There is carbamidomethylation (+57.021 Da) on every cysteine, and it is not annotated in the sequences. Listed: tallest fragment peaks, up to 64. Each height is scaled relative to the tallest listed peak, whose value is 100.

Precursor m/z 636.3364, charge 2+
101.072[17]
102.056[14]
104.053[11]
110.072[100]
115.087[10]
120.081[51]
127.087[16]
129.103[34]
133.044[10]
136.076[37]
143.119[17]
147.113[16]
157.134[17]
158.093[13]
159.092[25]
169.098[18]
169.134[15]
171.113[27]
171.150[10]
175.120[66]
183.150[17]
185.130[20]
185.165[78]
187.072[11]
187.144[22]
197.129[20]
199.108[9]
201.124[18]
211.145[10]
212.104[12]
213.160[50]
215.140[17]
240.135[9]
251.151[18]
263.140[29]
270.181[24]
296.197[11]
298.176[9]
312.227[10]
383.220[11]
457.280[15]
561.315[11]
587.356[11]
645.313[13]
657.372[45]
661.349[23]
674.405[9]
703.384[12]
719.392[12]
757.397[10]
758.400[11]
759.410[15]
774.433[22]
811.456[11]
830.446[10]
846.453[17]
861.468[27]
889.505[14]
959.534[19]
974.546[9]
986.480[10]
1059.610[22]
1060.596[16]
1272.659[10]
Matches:
- TLDMHISWLR, very likely, 90%
Matched intensity: 27%
Bond coverage: 5 of 9
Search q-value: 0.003
Taxon: Streptomyces rimosus
Measured neutral mass: 1270.658 Da
Labelled peaks:
  175.120 y1
  561.315 y4
  674.405 y5
  811.456 y6
  215.140 b2
  158.093 y1-NH3
  657.372 y5-NH3
  197.129 b2-H2O
  187.144 a2
  104.053 imm. M
  110.072 imm. H
  159.092 imm. W

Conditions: Organism: Streptomyces rimosus subsp. rimosus. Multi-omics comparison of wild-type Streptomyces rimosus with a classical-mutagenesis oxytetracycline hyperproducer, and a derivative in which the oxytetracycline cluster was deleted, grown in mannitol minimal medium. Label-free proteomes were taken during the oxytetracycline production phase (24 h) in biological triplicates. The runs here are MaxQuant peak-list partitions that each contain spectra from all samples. Sample details: material: cells. Peptides were generated by digestion with trypsin. Source instrument: Q Exactive HF. These are deconvoluted peaks, so an ion of higher charge, the precursor included, can appear at its 1+ m/z.